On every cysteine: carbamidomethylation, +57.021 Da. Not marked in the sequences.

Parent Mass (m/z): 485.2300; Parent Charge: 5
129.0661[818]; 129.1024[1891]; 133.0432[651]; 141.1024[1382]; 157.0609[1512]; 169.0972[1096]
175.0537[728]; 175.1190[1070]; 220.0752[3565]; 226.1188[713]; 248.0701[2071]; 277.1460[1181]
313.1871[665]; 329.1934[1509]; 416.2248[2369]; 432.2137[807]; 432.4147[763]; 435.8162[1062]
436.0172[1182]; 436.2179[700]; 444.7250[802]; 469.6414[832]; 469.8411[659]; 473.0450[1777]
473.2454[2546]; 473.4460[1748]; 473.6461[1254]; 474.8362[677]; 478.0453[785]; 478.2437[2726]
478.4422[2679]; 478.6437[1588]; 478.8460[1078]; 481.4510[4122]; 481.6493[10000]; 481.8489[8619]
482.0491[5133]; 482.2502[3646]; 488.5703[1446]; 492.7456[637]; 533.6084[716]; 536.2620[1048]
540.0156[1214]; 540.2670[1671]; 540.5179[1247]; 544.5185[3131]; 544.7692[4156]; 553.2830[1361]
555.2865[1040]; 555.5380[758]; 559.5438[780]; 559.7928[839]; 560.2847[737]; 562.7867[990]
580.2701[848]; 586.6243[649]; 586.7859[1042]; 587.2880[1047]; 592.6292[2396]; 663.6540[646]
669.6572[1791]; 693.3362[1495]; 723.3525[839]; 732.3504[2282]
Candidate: CSPAGSSPSKPGHTSSSSGLHSPGR
Est. probability: 0.99
Mods: only the fixed ones
Molecular formula: C97H156N34O37S
Error: +1.8 ppm
Matched intensity: 30%
Bonds covered: 13 of 24
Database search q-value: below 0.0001
Protein match: Ankyrin repeat and LEM domain-containing protein 2 (Ankle2, Q6P1H6)
Location: 919-943
Protein's organism: Mus musculus
Observed mass: 2421.114 Da
Order not fixed by the main ion series: C1-S2, G5-S7, S9-K10, P11-H13, S16-L20, P23-G24
Peak assignments: 133.0432: a1, 175.1190: y1, 220.0752: a2, 226.1188: internal-PAG, 248.0701: b2, 277.1460: y5(2+), 313.1871: internal-PSK, 329.1934: y3, 416.2248: y4, 435.8162: y23(5+), 436.0172: y23(5+) iso1, 436.2179: y23(5+) iso2, 488.5703: y15(3+), 492.7456: y10(2+), 536.2620: y11(2+), 553.2830: y5, 560.2847: y17(3+), 586.7859: y12(2+), 587.2880: y12(2+) iso1, 592.6292: y18(3+), 669.6572: y21(3+), 693.3362: y22(3+), 723.3525: y15-18(2+), 732.3504: y15(2+)

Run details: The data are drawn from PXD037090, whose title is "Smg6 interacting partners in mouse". The sample originates from Mus musculus. Sample details: material: chromatoid body from testis; genotype: Smg6 germ-cell conditional knockout (Ngn3-Cre); extract: DDX4 immunoprecipitation (chromatoid body isolation). The proteins underwent trypsin digestion. Note that the data were acquired on LTQ Orbitrap Elite with HCD fragmentation.